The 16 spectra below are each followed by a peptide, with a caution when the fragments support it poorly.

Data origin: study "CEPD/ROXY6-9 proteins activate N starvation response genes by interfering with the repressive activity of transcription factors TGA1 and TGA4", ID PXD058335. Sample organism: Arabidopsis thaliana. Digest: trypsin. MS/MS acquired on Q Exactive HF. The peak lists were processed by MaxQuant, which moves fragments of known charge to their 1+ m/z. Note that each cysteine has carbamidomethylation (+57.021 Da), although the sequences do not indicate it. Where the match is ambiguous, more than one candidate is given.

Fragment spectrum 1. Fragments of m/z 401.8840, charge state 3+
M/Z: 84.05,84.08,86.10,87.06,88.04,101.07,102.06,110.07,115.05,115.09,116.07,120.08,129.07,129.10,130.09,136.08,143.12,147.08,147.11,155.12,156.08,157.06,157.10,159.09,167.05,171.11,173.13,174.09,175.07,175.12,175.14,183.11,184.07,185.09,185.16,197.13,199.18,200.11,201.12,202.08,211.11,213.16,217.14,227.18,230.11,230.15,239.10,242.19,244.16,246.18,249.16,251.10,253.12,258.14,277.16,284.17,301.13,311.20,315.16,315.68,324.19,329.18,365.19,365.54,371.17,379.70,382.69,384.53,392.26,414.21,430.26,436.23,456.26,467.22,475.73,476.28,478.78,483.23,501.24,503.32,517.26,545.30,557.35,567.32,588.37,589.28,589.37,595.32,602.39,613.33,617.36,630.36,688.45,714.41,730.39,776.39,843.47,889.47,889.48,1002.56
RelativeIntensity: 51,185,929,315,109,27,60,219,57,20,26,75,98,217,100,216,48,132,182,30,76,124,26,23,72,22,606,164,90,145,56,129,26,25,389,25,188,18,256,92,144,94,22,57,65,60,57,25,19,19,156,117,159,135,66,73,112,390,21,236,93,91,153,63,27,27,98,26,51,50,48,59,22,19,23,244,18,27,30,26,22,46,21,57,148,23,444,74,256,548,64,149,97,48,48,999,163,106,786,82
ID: NSLIYHS[Formyl]ITK
P(correct): 0.60
Other contenders: NSLIYHSIT[Formyl]K [0.25]
Localization is not certain.
Observed mass: 1202.630 Da
Peak labels under the best match:
147.11	y1
476.28	y4
613.33	y5
776.39	y6
889.48	y7
1002.56	y8
545.30	y9++
202.08	b2
315.16	b3
129.10	y1-H2O
130.09	y1-NH3
230.15	y2-H2O
116.07	y2-NH3++
595.32	y5-H2O
379.70	y6-H2O++
436.23	y7-H2O++
184.07	b2-H2O
87.06	a1
174.09	a2
414.21	int IYH
467.22	int HS[Formyl]IT
84.08	imm. K-NH3
86.10	imm. L/I
110.07	imm. H
136.08	imm. Y

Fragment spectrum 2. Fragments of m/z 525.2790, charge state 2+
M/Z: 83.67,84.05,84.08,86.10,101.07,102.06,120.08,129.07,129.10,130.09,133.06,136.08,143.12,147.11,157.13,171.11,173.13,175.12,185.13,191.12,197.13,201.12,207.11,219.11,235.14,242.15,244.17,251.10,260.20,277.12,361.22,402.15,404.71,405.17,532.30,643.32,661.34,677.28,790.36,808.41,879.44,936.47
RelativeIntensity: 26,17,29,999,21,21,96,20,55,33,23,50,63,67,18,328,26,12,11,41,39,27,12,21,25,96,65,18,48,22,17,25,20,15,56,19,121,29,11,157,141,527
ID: IGAFEEE[Methyl]LK
P(correct): 0.45
Other contenders: IGAFEE[Methyl]ELK [0.45]
Localization is not certain.
Observed mass: 1048.543 Da
Peak labels under the best match:
147.11	y1
260.20	y2
532.30	y4
661.34	y5
808.41	y6
404.71	y6++
879.44	y7
936.47	y8
171.11	b2
242.15	b3
790.36	b7
129.10	y1-H2O
130.09	y1-NH3
643.32	y5-H2O
143.12	a2
101.07	int GA-CO
129.07	int GA
191.12	int AF-CO
219.11	int AF
277.12	int FE
402.15	int EEE[Methyl]
84.05	imm. E-H2O
84.08	imm. K-NH3
86.10	imm. L/I
102.06	imm. E
120.08	imm. F

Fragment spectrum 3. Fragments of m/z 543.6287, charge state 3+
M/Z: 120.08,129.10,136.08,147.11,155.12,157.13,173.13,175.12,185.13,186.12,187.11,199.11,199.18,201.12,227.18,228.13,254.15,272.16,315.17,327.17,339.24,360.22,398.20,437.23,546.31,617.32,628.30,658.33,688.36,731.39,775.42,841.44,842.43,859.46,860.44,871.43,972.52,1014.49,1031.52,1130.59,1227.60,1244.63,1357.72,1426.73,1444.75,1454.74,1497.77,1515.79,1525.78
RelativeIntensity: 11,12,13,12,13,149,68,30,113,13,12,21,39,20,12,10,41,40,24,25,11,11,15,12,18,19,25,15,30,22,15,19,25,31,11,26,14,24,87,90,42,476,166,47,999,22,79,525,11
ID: LASINVE[Methyl]NVETNRR
P(correct): 0.85
Chemical formula: C67H117N23O24
Error: +0.1 ppm
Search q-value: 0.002
Observed mass: 1627.864 Da
Residues the ladder does not order: E7-E10, T11-R13
Peak labels:
175.12	y1
546.31	y4
1031.52	y8
1130.59	y9
1244.63	y10
1357.72	y11
1444.75	y12
1515.79	y13
185.13	b2
272.16	b3
658.33	y5-NH3
871.43	y7-NH3
1014.49	y8-NH3
1227.60	y10-NH3
1426.73	y12-H2O
1497.77	y13-H2O
254.15	b3-H2O
157.13	a2
173.13	int SI-CO
201.12	int SI
228.13	int IN
315.17	int SIN

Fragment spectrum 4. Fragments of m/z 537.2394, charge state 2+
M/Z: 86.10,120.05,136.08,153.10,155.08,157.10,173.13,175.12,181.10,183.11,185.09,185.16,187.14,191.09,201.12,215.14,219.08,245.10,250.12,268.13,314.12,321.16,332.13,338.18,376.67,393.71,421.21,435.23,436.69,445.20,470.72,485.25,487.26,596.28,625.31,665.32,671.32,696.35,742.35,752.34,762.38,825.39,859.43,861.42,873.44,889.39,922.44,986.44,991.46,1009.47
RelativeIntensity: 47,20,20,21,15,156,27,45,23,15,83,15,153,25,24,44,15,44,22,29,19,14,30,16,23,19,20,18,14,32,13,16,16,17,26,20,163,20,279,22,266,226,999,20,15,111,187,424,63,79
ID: SPM[Oxidation]AGT[Formyl]FYR
P(correct): 0.90
Chemical formula: C47H68N12O15S
Error: -0.5 ppm
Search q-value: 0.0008
Observed mass: 1072.464 Da
Residues the ladder does not order: G5-T6
Peak labels:
175.12	y1
338.18	y2
485.25	y3
671.32	y5
742.35	y6
889.39	y7
445.20	y7++
986.44	y8
185.09	b2
332.13	b3
321.16	y2-NH3
596.28	y4-H2O
825.39	y7-CH4SO
436.69	y7-NH3++
922.44	y8-CH4SO
268.13	b3-CH4SO
314.12	b3-H2O
157.10	a2
136.08	imm. Y

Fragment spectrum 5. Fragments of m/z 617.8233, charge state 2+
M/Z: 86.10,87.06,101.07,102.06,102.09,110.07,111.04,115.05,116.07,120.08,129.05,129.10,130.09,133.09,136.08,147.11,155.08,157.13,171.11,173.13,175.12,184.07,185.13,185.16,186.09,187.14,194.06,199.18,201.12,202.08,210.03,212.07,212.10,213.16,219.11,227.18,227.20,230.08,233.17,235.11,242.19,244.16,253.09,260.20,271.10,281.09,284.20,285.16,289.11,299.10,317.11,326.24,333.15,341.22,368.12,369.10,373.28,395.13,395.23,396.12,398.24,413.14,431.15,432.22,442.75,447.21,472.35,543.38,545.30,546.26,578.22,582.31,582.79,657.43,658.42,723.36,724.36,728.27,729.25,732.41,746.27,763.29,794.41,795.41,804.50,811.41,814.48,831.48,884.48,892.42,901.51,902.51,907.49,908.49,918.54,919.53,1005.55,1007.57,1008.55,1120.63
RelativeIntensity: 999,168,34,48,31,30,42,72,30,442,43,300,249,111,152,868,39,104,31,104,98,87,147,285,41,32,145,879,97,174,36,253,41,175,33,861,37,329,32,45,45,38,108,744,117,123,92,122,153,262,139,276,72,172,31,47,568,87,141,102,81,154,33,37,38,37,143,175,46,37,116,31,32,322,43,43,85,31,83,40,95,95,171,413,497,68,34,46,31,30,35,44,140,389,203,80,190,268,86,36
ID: [Formyl]-SNSNFNAVILK
P(correct): 0.85
Chemical formula: C54H87N15O18
Error: -2.7 ppm
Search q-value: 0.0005
Observed mass: 1233.632 Da
Residues the ladder does not order: S1-N2
Peak labels:
147.11	y1
260.20	y2
373.28	y3
472.35	y4
543.38	y5
657.43	y6
804.50	y7
918.54	y8
230.08	b2
317.11	b3
431.15	b4
578.22	b5
763.29	b7
129.10	y1-H2O
130.09	y1-NH3
242.19	y2-H2O
901.51	y8-NH3
212.07	b2-H2O
299.10	b3-H2O
413.14	b4-H2O
746.27	b7-NH3
202.08	a2
289.11	a3
171.11	int AV
185.16	int VI-CO
186.09	int NA
199.18	int IL-CO
213.16	int VI
227.18	int IL
284.20	int AVI
285.16	int NAV
326.24	int VIL
333.15	int FNA
398.24	int NAVI
432.22	int FNAV
86.10	imm. L/I
87.06	imm. N
120.08	imm. F

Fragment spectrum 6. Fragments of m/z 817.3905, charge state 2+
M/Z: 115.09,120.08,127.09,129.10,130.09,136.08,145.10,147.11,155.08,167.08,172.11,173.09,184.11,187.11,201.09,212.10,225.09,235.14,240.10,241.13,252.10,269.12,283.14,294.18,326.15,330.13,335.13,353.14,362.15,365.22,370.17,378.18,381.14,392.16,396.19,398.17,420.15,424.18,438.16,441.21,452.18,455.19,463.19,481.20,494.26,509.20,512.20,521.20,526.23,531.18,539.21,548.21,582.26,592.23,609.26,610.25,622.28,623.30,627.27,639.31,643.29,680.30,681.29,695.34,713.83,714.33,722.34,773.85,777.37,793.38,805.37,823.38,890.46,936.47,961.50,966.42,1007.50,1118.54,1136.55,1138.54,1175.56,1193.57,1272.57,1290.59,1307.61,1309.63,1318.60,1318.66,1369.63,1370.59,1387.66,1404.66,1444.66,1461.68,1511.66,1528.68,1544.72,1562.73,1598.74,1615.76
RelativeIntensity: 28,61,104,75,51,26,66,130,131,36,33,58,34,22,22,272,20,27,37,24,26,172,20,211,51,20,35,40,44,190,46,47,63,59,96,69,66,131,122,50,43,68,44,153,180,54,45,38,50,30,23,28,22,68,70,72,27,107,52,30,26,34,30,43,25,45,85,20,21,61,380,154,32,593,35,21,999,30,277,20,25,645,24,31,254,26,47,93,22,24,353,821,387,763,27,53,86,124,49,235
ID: ATGPNGEALT[Formyl]AEEAFK
P(correct): 0.65
Observed mass: 1632.766 Da
Peak labels:
147.11	y1
294.18	y2
365.22	y3
494.26	y4
623.30	y5
823.38	y7
936.47	y8
1007.50	y9
1136.55	y10
1193.57	y11
1307.61	y12
1404.66	y13
1461.68	y14
1562.73	y15
173.09	b2
441.21	b5
627.27	b7
129.10	y1-H2O
130.09	y1-NH3
805.37	y7-H2O
1118.54	y10-H2O
1175.56	y11-H2O
1290.59	y12-NH3
1444.66	y14-NH3
722.34	y14-H2O++
1544.72	y15-H2O
155.08	b2-H2O
212.10	b3-H2O
424.18	b5-NH3
481.20	b6-NH3
609.26	b7-H2O
610.25	b7-NH3
680.30	b8-H2O
145.10	a2
201.09	int EA
269.12	int GPN
326.15	int GPNG
330.13	int T[Formyl]AE
370.17	int TGPN
398.17	int PNGE
120.08	imm. F

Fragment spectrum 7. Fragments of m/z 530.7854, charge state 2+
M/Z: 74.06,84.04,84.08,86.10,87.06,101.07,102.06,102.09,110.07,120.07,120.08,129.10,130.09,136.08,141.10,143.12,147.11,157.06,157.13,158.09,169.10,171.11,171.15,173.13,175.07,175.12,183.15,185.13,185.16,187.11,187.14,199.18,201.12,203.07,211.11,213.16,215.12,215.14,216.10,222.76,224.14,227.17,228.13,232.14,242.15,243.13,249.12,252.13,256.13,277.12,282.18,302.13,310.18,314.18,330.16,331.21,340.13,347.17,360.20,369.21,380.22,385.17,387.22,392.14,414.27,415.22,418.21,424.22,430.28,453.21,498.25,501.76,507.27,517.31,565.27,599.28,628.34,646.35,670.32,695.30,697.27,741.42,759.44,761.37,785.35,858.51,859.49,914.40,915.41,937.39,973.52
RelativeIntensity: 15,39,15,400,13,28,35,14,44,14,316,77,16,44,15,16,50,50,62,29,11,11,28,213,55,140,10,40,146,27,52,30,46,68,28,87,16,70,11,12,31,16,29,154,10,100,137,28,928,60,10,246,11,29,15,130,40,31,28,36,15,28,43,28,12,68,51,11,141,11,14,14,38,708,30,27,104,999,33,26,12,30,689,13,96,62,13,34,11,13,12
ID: [Formyl]-SSVLESVVGR
P(correct): 0.60
Other contenders: SS[Formyl]VLESVVGR [0.20]; S[Formyl]SVLESVVGR [0.10]
Localization is not certain.
Organism: Arabidopsis thaliana
Observed mass: 1059.556 Da
Peak labels under the best match:
175.12	y1
232.14	y2
331.21	y3
430.28	y4
517.31	y5
646.35	y6
759.44	y7
380.22	y7++
858.51	y8
203.07	b2
302.13	b3
415.22	b4
158.09	y1-NH3
215.12	y2-NH3
314.18	y3-NH3
628.34	y6-H2O
741.42	y7-H2O
175.07	a2
387.22	a4
169.10	int SV-H2O
185.16	int VL-CO
187.11	int SV
213.16	int VL
215.14	int LE-CO
243.13	int LE
330.16	int LES
84.04	imm. E-H2O
86.10	imm. L/I
102.06	imm. E

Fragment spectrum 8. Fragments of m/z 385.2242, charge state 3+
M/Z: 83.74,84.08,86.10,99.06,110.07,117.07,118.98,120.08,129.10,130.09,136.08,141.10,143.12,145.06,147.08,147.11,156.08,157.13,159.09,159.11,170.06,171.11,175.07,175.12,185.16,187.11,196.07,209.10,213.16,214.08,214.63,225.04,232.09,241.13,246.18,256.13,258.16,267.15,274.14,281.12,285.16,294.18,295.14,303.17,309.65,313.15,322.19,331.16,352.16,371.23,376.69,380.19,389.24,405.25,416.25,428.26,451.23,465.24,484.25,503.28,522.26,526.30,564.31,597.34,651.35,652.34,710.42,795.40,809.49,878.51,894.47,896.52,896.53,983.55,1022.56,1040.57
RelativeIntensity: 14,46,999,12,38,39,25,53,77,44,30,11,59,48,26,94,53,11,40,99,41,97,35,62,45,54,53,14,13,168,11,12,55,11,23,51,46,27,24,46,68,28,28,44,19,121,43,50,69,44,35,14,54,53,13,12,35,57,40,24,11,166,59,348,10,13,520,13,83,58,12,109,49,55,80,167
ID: IGSSVIAHE[Methyl]VK
P(correct): 0.90
Chemical formula: C51H88N14O16
Error: +0.4 ppm
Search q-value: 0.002
Observed mass: 1152.651 Da
Residues the ladder does not order: none
Peak labels:
147.11	y1
246.18	y2
389.24	y3
526.30	y4
597.34	y5
710.42	y6
809.49	y7
405.25	y7++
896.52	y8
983.55	y9
1040.57	y10
171.11	b2
129.10	y1-H2O
130.09	y1-NH3
371.23	y3-H2O
878.51	y8-H2O
1022.56	y10-H2O
143.12	a2
117.07	int GS-CO
145.06	int GS
147.08	int SS-CO
159.11	int SV-CO
175.07	int SS
185.16	int VI-CO
187.11	int SV
209.10	int AH
213.16	int VI
214.08	int GSS-H2O
232.09	int GSS
256.13	int SSV-H2O
274.14	int SSV
281.12	int HE[Methyl]
322.19	int IAH
331.16	int GSSV
352.16	int AHE[Methyl]
380.19	int HE[Methyl]V
451.23	int AHE[Methyl]V
465.24	int IAHE[Methyl]
84.08	imm. K-NH3
86.10	imm. L/I
110.07	imm. H

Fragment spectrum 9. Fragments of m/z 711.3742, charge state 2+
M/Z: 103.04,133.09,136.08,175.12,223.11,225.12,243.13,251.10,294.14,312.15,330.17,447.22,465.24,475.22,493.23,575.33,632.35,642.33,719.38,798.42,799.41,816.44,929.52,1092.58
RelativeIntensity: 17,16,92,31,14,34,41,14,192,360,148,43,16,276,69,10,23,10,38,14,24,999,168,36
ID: [Formyl]-ITSYLPSGGPFVR
P(correct): 0.85
Chemical formula: C66H100N16O19
Error: -0.9 ppm
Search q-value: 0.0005
Observed mass: 1420.734 Da
Residues the ladder does not order: I1-T2, G9-V12
Peak labels:
175.12	y1
575.33	y5
632.35	y6
719.38	y7
816.44	y8
929.52	y9
1092.58	y10
243.13	b2
330.17	b3
493.23	b4
798.42	y8-H2O
799.41	y8-NH3
225.12	b2-H2O
312.15	b3-H2O
475.22	b4-H2O
465.24	a4
223.11	int SY-CO
251.10	int SY
136.08	imm. Y

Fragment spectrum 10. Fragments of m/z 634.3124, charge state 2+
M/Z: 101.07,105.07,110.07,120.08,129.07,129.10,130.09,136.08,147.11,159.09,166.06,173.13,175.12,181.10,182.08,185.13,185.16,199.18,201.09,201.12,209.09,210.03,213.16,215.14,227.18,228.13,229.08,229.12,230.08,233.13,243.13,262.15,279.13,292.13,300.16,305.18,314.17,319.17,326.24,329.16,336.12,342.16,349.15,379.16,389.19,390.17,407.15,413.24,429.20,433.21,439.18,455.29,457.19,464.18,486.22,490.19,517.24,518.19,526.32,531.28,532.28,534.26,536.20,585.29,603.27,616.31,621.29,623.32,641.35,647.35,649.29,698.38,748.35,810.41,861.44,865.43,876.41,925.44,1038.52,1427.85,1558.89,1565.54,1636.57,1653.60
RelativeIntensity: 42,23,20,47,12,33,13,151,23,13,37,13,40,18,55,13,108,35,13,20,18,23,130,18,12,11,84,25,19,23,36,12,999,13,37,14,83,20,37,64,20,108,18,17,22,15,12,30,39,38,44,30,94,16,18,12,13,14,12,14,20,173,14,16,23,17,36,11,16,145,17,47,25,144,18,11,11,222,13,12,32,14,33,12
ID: IVLEADGYQPY
P(correct): 0.99
Chemical formula: C59H86N12O19
Error: -2.3 ppm
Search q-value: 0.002
Observed mass: 1266.610 Da
Residues the ladder does not order: I1-V2
Peak labels:
182.08	y1
279.13	y2
213.16	b2
326.24	b3
455.29	b4
526.32	b5
641.35	b6
698.38	b7
861.44	b8
389.19	y3-H2O
390.17	y3-NH3
185.16	a2
314.17	int LEA
336.12	int DGY
349.15	int GYQ
407.15	int ADGY
413.24	int VLEA
429.20	int LEAD
464.18	int DGYQ
101.07	imm. Q
136.08	imm. Y

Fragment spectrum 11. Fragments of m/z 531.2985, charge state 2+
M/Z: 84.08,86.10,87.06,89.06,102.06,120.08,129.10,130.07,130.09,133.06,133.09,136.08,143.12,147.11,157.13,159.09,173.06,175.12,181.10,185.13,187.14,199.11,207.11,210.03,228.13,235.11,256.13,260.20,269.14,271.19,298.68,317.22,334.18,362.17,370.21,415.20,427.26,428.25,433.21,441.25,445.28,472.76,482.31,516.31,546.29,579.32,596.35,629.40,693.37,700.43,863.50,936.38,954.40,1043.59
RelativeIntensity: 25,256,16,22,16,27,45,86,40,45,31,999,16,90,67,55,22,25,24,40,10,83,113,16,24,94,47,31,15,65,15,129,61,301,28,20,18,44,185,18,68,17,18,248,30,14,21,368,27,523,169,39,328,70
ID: [Formyl]-VAYALAQGLK
P(correct): 0.85
Chemical formula: C49H80N12O14
Error: -8.7 ppm
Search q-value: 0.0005
Organism: Arabidopsis thaliana
Observed mass: 1060.582 Da
Residues the ladder does not order: V1-A2
Peak labels:
147.11	y1
260.20	y2
317.22	y3
445.28	y4
516.31	y5
629.40	y6
700.43	y7
863.50	y8
199.11	b2
362.17	b3
433.21	b4
546.29	b5
129.10	y1-H2O
130.09	y1-NH3
427.26	y4-H2O
428.25	y4-NH3
181.10	b2-H2O
415.20	b4-H2O
334.18	a3
157.13	int AL-CO
185.13	int AL
207.11	int AY-CO
235.11	int AY
370.21	int LAQG
84.08	imm. K-NH3
86.10	imm. L/I
136.08	imm. Y

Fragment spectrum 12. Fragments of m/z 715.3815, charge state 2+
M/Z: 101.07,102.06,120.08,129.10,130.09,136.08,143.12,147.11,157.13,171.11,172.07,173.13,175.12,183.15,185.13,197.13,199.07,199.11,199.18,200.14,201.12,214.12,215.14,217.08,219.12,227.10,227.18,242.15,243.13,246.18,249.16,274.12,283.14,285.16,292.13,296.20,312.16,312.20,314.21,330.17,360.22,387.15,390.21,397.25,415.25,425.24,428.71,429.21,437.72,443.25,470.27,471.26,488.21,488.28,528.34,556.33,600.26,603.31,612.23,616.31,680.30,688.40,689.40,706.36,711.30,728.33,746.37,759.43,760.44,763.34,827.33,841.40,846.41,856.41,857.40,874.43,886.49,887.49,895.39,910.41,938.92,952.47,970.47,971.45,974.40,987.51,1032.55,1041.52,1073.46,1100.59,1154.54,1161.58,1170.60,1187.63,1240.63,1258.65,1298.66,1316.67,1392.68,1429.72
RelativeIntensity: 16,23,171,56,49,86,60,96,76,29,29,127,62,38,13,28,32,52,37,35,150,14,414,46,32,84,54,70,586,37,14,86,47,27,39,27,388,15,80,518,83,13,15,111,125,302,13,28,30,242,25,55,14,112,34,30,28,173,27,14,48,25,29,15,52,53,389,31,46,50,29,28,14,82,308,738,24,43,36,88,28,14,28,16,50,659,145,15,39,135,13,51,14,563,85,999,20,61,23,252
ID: IESLIQE[Methyl]DQNVK
P(correct): 0.90
Chemical formula: C61H104N16O23
Error: +1.7 ppm
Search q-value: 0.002
Observed mass: 1428.748 Da
Residues the ladder does not order: none
Peak labels:
147.11	y1
246.18	y2
360.22	y3
488.28	y4
603.31	y5
746.37	y6
874.43	y7
437.72	y7++
987.51	y8
1100.59	y9
1187.63	y10
1316.67	y11
243.13	b2
330.17	b3
443.25	b4
556.33	b5
129.10	y1-H2O
130.09	y1-NH3
470.27	y4-H2O
471.26	y4-NH3
856.41	y7-H2O
857.40	y7-NH3
428.71	y7-H2O++
429.21	y7-NH3++
1170.60	y10-NH3
1298.66	y11-H2O
312.16	b3-H2O
425.24	b4-H2O
215.14	a2
415.25	a4
528.34	a5
173.13	int SL-CO
199.07	int ES-H2O
199.18	int LI-CO
201.12	int SL
214.12	int NV
217.08	int ES
227.18	int LI
242.15	int IQ
296.20	int SLI-H2O
314.21	int SLI
387.15	int QE[Methyl]D
101.07	imm. Q
102.06	imm. E

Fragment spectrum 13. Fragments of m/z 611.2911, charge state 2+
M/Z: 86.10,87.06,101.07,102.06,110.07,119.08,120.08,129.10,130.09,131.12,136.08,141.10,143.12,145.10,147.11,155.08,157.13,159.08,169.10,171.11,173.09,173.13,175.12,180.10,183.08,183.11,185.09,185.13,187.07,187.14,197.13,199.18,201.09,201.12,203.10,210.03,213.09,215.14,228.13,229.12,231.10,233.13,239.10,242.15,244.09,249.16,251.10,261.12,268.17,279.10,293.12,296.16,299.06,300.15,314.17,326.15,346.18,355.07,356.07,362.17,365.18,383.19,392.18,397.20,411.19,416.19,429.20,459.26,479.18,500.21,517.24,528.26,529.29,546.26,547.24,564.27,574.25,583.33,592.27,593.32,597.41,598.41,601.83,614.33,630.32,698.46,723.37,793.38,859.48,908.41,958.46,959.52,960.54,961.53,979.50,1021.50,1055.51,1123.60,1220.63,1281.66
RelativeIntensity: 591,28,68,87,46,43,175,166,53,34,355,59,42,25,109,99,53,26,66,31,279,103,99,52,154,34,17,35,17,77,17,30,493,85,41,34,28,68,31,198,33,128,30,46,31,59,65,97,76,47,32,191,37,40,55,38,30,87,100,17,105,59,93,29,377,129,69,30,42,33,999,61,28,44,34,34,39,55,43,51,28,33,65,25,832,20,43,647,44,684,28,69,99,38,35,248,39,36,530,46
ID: EALDYITN[Ammonia-loss]GSR
P(correct): 0.70
Observed mass: 1220.568 Da
Peak labels:
175.12	y1
416.19	y4
517.24	y5
630.32	y6
793.38	y7
397.20	y7++
908.41	y8
1021.50	y9
201.09	b2
314.17	b3
429.20	b4
592.27	b5
500.21	y5-NH3
183.08	b2-H2O
296.16	b3-H2O
411.19	b4-H2O
574.25	b5-H2O
102.06	a1
173.09	a2
564.27	a5
157.13	int AL-CO
185.13	int AL
187.14	int IT-CO
197.13	int IT-H2O
215.14	int IT
229.12	int LD
251.10	int DY-CO
279.10	int DY
300.15	int ALD
392.18	int LDY
86.10	imm. L/I
136.08	imm. Y

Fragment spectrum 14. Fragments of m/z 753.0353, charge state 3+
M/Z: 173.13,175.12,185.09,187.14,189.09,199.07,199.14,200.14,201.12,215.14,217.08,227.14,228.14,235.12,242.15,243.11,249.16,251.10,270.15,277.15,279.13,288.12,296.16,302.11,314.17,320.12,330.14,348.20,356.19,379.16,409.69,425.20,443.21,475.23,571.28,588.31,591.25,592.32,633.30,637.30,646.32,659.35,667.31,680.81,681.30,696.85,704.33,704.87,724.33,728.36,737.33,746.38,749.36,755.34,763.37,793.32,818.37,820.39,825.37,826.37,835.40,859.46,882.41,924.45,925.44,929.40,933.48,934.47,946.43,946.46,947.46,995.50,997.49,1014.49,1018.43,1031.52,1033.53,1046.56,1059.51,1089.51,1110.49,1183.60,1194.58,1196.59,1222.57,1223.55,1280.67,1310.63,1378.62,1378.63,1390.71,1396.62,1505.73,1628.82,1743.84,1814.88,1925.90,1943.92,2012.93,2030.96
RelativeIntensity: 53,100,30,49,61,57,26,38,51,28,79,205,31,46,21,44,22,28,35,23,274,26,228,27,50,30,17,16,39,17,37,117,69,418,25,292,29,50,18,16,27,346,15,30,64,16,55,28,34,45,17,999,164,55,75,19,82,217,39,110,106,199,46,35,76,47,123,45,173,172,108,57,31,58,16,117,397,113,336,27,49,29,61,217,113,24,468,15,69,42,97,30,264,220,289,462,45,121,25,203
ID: [Formyl]-VVSEADGYQPHLIAPEQGYR
P(correct): 0.85
Chemical formula: C100H149N27O33
Error: +1.3 ppm
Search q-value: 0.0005
Organism: Arabidopsis thaliana
Observed mass: 2256.084 Da
Residues the ladder does not order: V1-V2, G7-Y8, P15-Y19
Peak labels:
175.12	y1
749.36	y6
820.39	y7
933.48	y8
1046.56	y9
592.32	y10++
1280.67	y11
704.87	y12++
1628.82	y14
1743.84	y15
1814.88	y16
1943.92	y17
2030.96	y18
227.14	b2
314.17	b3
443.21	b4
1390.71	y12-H2O
1925.90	y17-H2O
2012.93	y18-H2O
296.16	b3-H2O
425.20	b4-H2O
199.14	a2
288.12	int SEA
348.20	int PHL

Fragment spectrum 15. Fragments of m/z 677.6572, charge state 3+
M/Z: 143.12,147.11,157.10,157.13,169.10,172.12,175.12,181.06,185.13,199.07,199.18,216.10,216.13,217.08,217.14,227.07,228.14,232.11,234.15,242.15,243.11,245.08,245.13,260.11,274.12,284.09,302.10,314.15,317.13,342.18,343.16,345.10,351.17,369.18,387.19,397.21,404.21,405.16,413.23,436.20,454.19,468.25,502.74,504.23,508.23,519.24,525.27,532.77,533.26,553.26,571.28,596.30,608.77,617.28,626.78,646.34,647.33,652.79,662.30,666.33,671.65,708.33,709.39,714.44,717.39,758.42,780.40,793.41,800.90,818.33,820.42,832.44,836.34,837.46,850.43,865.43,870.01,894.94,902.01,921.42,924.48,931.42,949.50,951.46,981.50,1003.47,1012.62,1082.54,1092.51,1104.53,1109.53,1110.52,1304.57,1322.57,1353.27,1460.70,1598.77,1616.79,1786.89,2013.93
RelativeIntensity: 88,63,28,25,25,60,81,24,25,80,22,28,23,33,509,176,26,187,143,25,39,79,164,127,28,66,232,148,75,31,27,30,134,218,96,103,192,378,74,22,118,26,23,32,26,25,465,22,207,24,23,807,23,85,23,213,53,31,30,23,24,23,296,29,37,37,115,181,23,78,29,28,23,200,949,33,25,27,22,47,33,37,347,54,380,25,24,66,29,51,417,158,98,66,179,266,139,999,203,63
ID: EDGIGVENLTGSGAIAGAYSK with a sodium ion in place of a proton (+21.982 Da); the site is not settled
P(correct): 0.90
Observed mass: 2029.950 Da
Peak labels:
147.11	y1
234.15	y2
397.21	y3
468.25	y4
525.27	y5
596.30	y6
709.39	y7
837.46	y9
924.48	y10
981.50	y11
1082.54	y12
1460.70	y15
1616.79	y17
865.43	y18++
1786.89	y19
951.46	y20++
245.08	b2
302.10	b3
571.28	b6
836.34	b8
1322.57	b14
216.13	y2-H2O
820.42	y9-NH3
532.77	y12-H2O++
533.26	y12-NH3++
646.34	y14-H2O++
1598.77	y17-H2O
227.07	b2-H2O
284.09	b3-H2O
454.19	b5-H2O
553.26	b6-H2O
818.33	b8-H2O
931.42	b9-H2O
1304.57	b14-H2O
217.08	a2
671.65	prec-H2O+++
157.10	int GV
157.13	int AI-CO
185.13	int AI
216.10	int SGA
228.14	int NL
242.15	int GAI
343.16	int DGIG

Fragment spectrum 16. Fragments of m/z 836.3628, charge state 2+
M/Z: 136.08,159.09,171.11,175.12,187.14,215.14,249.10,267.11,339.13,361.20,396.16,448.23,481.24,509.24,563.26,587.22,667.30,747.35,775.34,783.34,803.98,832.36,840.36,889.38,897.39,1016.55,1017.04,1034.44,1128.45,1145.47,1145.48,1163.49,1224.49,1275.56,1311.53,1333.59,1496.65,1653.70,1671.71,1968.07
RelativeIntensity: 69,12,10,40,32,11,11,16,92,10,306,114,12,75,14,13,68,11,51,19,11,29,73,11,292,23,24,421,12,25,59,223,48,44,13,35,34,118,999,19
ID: [Formyl]-FYGIEHGGGYDSWR
P(correct): 0.85
Chemical formula: C77H98N20O23
Error: -0.2 ppm
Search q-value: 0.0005
Observed mass: 1670.711 Da
Residues the ladder does not order: G9-Y10
Peak labels:
175.12	y1
361.20	y2
448.23	y3
563.26	y4
783.34	y6
840.36	y7
897.39	y8
1034.44	y9
1163.49	y10
1333.59	y12
667.30	y12++
1496.65	y13
339.13	b2
396.16	b3
509.24	b4
775.34	b6
832.36	b7
889.38	b8
1224.49	b11
1311.53	b12
1145.48	y10-H2O
481.24	a4
747.35	a6
1671.71	prec
171.11	int GI
249.10	int EH-H2O
267.11	int EH
136.08	imm. Y
159.09	imm. W